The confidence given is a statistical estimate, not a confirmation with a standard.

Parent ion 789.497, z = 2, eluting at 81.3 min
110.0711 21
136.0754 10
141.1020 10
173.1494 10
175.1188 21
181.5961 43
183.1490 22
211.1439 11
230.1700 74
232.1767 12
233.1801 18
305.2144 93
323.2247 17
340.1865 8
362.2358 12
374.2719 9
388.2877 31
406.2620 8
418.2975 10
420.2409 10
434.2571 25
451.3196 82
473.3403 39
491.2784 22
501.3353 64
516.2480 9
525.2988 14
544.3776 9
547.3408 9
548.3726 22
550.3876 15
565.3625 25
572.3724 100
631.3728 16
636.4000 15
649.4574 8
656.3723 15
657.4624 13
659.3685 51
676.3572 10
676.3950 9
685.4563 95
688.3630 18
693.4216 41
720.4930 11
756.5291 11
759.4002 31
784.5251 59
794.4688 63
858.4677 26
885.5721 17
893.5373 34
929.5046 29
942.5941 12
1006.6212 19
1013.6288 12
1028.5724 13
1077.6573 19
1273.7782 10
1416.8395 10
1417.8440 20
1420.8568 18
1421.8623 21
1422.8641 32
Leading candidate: (+304.21)-PVALVTGANK(+304.21)
Match confidence: secure
Modifications: a TMTpro tag on the N-terminus and a TMTpro tag on K10 | Chemical formula: C59[13C]14H126N14[15N]4O19 | Calculated monoisotopic mass: 1576.9798 Da | Intensity explained: 51% | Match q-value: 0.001 | From protein: Carbonyl reductase [NADPH] 1 (Cbr1, P48758) | Organism: Mus musculus | Residues whose order the peaks leave open: P1-V2
Peak assignments:
110.0711 21 ?
136.0754 10 ?
141.1020 10 ?
173.1494 10 ?
175.1188 21 ?
181.5961 43 ?
183.1490 22 ?
211.1439 11 ?
230.1700 74 ?
232.1767 12 ?
233.1801 18 ?
305.2144 93 tag ion
323.2247 17 ?
340.1865 8 ?
362.2358 12 ?
374.2719 9 a1
388.2877 31 ?
406.2620 8 ?
418.2975 10 ?
420.2409 10 ?
434.2571 25 ?
451.3196 82 y1
473.3403 39 a2
491.2784 22 ?
501.3353 64 b2
516.2480 9 ?
525.2988 14 ?
544.3776 9 a3
547.3408 9 ?
548.3726 22 ?
550.3876 15 ?
565.3625 25 y2
572.3724 100 b3
631.3728 16 ?
636.4000 15 y3
649.4574 8 ?
656.3723 15 ?
657.4624 13 a4
659.3685 51 ?
676.3572 10 ?
676.3950 9 y4-NH3
685.4563 95 b4
688.3630 18 ?
693.4216 41 y4
720.4930 11 ?
756.5291 11 a5
759.4002 31 ?
784.5251 59 b5
794.4688 63 y5
858.4677 26 ?
885.5721 17 b6
893.5373 34 y6
929.5046 29 ?
942.5941 12 b7
1006.6212 19 y7
1013.6288 12 b8
1028.5724 13 ?
1077.6573 19 y8
1273.7782 10 ?
1416.8395 10 ?
1417.8440 20 ?
1420.8568 18 ?
1421.8623 21 ?
1422.8641 32 ?

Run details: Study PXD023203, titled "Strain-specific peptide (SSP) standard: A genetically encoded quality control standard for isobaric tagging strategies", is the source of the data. The analysed material came from Mus musculus. The sample: material: liver; mixed channels: liver from 8 mouse strains (129S1/SvImJ, A/J, C57BL/6J, CAST/EiJ, NOD/ShiLtJ, NZO/HlLtJ, PWK/PhJ, WSB/EiJ). For digestion, trypsin was used. Instrument: Orbitrap Eclipse (fragmentation by HCD).